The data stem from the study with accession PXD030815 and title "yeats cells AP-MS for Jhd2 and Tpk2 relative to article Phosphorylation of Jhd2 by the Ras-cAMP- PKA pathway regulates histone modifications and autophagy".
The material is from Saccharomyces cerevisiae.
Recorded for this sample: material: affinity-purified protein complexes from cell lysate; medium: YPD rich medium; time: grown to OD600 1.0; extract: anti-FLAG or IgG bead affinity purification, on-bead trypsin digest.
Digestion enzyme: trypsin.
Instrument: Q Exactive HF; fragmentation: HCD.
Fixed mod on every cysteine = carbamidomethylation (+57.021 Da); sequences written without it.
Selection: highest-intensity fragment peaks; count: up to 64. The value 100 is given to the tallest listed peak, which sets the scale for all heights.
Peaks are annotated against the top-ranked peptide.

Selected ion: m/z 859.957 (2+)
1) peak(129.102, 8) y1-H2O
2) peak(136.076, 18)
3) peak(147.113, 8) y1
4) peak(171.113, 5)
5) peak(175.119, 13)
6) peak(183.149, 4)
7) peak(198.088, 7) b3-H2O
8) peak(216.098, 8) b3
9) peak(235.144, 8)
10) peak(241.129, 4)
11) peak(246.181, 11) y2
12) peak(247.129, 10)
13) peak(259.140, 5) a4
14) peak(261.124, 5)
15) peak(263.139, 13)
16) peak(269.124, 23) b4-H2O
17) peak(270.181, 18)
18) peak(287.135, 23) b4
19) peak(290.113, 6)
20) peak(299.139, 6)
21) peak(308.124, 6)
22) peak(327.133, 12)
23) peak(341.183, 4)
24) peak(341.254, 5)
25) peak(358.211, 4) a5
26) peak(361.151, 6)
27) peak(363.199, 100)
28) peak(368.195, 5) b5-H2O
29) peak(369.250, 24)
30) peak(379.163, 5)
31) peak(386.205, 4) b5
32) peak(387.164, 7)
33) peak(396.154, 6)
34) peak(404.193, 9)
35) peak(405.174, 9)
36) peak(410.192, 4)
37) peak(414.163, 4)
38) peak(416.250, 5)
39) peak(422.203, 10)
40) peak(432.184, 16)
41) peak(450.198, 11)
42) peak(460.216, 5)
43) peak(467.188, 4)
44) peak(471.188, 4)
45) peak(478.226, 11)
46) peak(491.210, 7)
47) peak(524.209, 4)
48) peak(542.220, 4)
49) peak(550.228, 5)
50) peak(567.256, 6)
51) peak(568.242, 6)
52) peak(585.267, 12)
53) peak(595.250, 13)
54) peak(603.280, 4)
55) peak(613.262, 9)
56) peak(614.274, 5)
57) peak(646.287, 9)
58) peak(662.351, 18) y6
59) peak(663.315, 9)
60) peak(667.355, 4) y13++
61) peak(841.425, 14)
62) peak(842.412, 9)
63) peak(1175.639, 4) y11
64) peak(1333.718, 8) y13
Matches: {"GGTAVGTGLNTKPGFDVK": 0.90}
Modified residues: none
Elemental formula: C75H123N21O25
Explained intensity: 22%
Bonds covered: 7 of 17
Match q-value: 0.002
Protein: Fumarate hydratase, mitochondrial (FUM1, P08417)
Location: 253-270
Species: Saccharomyces cerevisiae
Neutral mass: 1717.899 Da
Termini: one end was not made by the enzyme
Order not fixed by the main ion series: G1-T3, G6-T7, G8-K12, P13-D16